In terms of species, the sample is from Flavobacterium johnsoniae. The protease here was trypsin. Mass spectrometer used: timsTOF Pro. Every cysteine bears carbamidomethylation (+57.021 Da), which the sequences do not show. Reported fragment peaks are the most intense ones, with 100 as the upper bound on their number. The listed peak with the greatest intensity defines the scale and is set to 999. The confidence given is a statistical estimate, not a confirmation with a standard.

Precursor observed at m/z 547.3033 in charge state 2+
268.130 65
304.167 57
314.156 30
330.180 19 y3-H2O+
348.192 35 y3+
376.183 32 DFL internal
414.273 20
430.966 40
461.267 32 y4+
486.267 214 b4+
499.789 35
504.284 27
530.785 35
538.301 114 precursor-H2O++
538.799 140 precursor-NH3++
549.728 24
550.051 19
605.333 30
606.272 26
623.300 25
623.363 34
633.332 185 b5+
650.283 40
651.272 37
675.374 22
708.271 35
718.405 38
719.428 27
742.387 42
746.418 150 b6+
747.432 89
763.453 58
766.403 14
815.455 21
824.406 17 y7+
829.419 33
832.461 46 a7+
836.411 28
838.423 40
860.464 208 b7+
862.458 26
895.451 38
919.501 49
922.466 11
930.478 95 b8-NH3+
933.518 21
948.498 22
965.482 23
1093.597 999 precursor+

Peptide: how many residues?
The peptide is 9 residues long.

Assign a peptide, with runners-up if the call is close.
LRTDFLNSK
Chance of being right: 98%